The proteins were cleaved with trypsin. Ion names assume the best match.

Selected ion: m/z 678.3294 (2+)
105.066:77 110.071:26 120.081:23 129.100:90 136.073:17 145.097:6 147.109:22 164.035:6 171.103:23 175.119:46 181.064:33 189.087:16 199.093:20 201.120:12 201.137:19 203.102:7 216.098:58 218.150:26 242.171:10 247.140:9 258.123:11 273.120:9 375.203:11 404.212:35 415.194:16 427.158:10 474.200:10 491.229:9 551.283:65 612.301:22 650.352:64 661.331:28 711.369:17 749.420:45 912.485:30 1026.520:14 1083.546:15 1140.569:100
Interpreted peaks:
immonium F	120.081
y(2)-NH3+	201.120
b(2)+	216.098
y(2)+	218.150
b(3)+	273.120
y(4)+	404.212
b(5)-NH3+	427.158
y(5)+	551.283
y(6)+	650.352
y(7)+	749.420
y(8)+	912.485
y(9)+	1026.520
y(10)+	1083.546
y(11)+	1140.569
Best candidate: SQGGNYVVFGEAK
Posterior probability: 90%
Alternatives: none
PTMs: none | Elemental formula: C60H90N16O20 | Precursor mass error: -5.5 ppm | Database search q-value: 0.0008 | Precursor neutral mass: 1354.644 Da | Order not fixed by the main ion series: S1-Q2, G10-E11, A12-K13